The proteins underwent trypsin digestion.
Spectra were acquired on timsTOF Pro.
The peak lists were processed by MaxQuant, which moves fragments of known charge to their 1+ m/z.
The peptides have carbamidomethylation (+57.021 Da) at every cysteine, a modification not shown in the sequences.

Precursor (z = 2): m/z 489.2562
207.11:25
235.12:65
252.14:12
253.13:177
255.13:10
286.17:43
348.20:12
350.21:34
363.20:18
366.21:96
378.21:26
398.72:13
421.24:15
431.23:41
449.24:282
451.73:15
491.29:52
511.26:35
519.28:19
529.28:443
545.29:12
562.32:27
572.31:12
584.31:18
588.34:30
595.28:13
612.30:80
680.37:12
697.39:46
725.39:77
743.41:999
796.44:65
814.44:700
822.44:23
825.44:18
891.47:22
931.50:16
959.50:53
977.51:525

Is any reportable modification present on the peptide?
Yes, the peptide is modified: hydroxyisobutyrylation on K3.

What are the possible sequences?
{"YAK[+86.0368]YLPH": "good"}

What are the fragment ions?
743.41 y5 | 814.44 y6 | 977.51 precursor | 529.28 y4 | 449.24 b3 | 253.13 y2 | 366.21 y3 | 612.30 b4 | 235.12 y2-H2O | 491.29 int K[+86.0368]YL | 431.23 b3-H2O | 588.34 int K[+86.0368]YLP | 562.32 int AK[+86.0368]YL | 207.11 a2 | 822.44 b6 | 421.24 a3 | 595.28 b4-NH3 | 348.20 y3-H2O